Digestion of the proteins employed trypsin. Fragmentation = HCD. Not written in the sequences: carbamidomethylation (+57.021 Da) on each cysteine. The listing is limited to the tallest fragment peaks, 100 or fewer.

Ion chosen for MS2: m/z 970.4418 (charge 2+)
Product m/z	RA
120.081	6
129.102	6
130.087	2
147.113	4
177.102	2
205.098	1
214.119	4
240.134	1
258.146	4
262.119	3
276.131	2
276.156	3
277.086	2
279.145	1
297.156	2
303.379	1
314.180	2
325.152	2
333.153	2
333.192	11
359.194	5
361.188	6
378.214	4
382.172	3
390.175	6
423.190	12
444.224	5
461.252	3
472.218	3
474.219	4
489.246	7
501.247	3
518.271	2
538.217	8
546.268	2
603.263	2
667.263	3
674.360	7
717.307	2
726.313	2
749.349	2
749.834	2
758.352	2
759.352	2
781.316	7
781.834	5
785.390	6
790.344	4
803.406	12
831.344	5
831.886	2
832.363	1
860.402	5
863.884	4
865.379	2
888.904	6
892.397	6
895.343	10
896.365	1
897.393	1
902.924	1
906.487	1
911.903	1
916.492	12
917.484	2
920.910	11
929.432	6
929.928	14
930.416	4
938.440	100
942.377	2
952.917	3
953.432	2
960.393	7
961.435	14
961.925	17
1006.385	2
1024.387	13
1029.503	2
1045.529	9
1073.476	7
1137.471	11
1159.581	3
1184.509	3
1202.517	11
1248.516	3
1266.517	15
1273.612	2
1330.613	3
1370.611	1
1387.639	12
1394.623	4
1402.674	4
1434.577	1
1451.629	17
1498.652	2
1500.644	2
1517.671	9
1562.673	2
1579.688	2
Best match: VGGFQGKEIENNEDM[Oxidation]EK (firm)
Formula: C80H126N22O32S
Theoretical neutral mass: 1938.8629 Da
Explained intensity: 86%
Cleavages seen: 16 of 16
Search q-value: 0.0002
Residues the ladder does not order: none
Matched peaks: 147.113 (y1), 276.156 (y2), 423.190 (y3), 538.217 (y4), 667.263 (y5), 781.316 (y6), 895.343 (y7), 1024.387 (y8), 1137.471 (y9), 1266.517 (y10), 1394.623 (y11), 1451.629 (y12), 726.313 (y12^2), 1579.688 (y13), 790.344 (y13^2), 863.884 (y14^2), 892.397 (y15^2), 920.910 (y16^2), 214.119 (b3), 361.188 (b4), 489.246 (b5), 546.268 (b6), 674.360 (b7), 803.406 (b8), 916.492 (b9), 1045.529 (b10), 1159.581 (b11), 1273.612 (b12), 1402.674 (b13), 1517.671 (b14), 759.352 (b14^2), 897.393 (b16^2), 130.087 (y1-NH3), 258.146 (y2-H2O), 359.194 (y3-CH4SO), 474.219 (y4-CH4SO), 603.263 (y5-CH4SO), 831.344 (y7-CH4SO), 960.393 (y8-CH4SO), 1006.385 (y8-H2O), 1073.476 (y9-CH4SO), 1202.517 (y10-CH4SO), 1248.516 (y10-H2O), 1330.613 (y11-CH4SO), 1387.639 (y12-CH4SO), 717.307 (y12-H2O^2), 1562.673 (y13-NH3), 758.352 (y13-CH4SO^2), 781.834 (y13-NH3^2), 831.886 (y14-CH4SO^2), 888.904 (y16-CH4SO^2), 911.903 (y16-H2O^2), 472.218 (b5-NH3), 785.390 (b8-H2O), 1500.644 (b14-NH3), 129.102 (a2), 333.192 (a4), 461.252 (a5), 518.271 (a6), 938.440 (prec-CH4SO^2), 961.435 (prec-H2O^2), 961.925 (prec-NH3^2), 177.102 (internal GF-CO), 205.098 (internal GF), 262.119 (internal GGF), 277.086 (internal M[Oxidation]E), 314.180 (internal QGK), 333.153 (internal GFQ), 390.175 (internal GGFQ), 120.081 (F immonium)